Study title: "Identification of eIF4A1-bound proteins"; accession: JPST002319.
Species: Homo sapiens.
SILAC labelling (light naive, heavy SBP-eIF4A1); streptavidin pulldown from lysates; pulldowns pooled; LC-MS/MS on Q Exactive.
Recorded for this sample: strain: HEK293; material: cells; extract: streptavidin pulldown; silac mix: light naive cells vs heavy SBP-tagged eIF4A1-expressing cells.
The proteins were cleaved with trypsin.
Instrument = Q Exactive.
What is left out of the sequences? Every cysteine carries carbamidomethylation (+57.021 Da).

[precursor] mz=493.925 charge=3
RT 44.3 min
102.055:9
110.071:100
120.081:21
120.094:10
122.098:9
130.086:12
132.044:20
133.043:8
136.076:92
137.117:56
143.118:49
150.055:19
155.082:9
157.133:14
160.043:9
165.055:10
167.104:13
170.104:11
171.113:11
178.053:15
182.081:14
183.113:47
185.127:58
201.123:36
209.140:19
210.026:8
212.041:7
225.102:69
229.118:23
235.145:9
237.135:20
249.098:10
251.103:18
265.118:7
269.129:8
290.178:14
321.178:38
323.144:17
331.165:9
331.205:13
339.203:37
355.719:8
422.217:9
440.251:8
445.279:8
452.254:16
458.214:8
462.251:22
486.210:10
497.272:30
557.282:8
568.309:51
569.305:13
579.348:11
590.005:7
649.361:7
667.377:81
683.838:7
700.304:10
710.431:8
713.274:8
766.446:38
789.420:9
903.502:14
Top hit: LDYGQHVVAGTPGR[Label:13C(6)15N(4)], probability 99%
Modifications: a heavy SILAC label on R14
Elemental formula: C58[13C]6H100N16[15N]4O20
Share of listed intensity explained: 54%
Bonds covered: 10 of 13
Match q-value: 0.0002
Species: Homo sapiens
Neutral mass: 1478.753 Da
Stretches of unproven order: Y3-Q5, P12-G13
Peak assignments: 110.07 immonium H; 136.08 immonium Y; 143.12 int VA-CO; 155.08 int PG; 170.10 y3++; 171.11 int VA; 185.13 y1; 201.12 a2; 209.14 int HV-CO; 229.12 b2; 237.14 int HV; 339.20 y3; 422.22 int GQHV; 440.25 y4; 452.25 y9++; 486.21 int YGQH; 497.27 y5; 568.31 y6; 649.36 y7-H2O; 667.38 y7; 683.84 y13++; 766.45 y8; 903.50 y9